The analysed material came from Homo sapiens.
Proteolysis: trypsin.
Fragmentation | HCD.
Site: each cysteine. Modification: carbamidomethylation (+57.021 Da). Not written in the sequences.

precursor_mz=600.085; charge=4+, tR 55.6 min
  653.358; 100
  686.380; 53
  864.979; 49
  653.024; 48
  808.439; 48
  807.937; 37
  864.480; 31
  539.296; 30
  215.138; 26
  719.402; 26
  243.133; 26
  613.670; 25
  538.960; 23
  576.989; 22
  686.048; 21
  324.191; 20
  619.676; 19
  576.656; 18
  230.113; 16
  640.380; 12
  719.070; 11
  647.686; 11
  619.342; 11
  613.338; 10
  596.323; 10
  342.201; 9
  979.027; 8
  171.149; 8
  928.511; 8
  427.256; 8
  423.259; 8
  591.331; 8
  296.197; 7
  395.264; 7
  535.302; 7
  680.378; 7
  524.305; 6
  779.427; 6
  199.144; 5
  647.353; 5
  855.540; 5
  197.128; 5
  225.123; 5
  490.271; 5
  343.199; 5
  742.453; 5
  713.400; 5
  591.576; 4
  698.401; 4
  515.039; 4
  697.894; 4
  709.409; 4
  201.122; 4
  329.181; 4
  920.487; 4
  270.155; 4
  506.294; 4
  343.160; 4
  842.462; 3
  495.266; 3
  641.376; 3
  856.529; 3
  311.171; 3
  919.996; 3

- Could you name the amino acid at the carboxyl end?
  Arginine, i.e. R.

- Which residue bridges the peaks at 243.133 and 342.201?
  With a residue mass of 99.068, valine (V) matches the gap of 99.068.

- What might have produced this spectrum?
  #1 ELVVTQLGYDTRVTILGHVQR - 99%

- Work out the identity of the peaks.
  653.36 is y17^3+i | 864.98 is y15^2+i | 653.02 is y17^3 | 808.44 is y14^2+i | 807.94 is y14^2 | 864.48 is y15^2 | 539.30 is y14^3+i | 215.14 is a2 | 719.40 is y19^3+i | 243.13 is b2 | 538.96 is y14^3 | 576.99 is y15^3+i | 686.05 is y18^3 | 324.19 is b3-H2O | 619.68 is y16^3+i | 576.66 is y15^3 | 230.11 is int. TQ | 640.38 is y11^2 | 719.07 is y19^3 | 619.34 is y16^3 | 596.32 is y5 | 342.20 is b3 | 979.03 is y17^2 | 171.15 is int. VV-CO | 928.51 is y16^2 | 427.26 is y11^3 | 423.26 is b4-H2O | 524.31 is b5-H2O | 779.43 is y13^2 | 199.14 is int. VV | 225.12 is b2-H2O | 343.20 is int. TQL | 698.40 is y12^2+i | 697.89 is y12^2 | 709.41 is y6 | 201.12 is int. VT | 329.18 is int. VTQ | 270.16 is y4^2 | 311.17 is int. VTQ-H2O | 920.00 is y16-NH3^2

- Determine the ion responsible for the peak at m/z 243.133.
  The annotation at m/z 243.133 is b2, which stands for the first 2 residues (EL), charge 1+.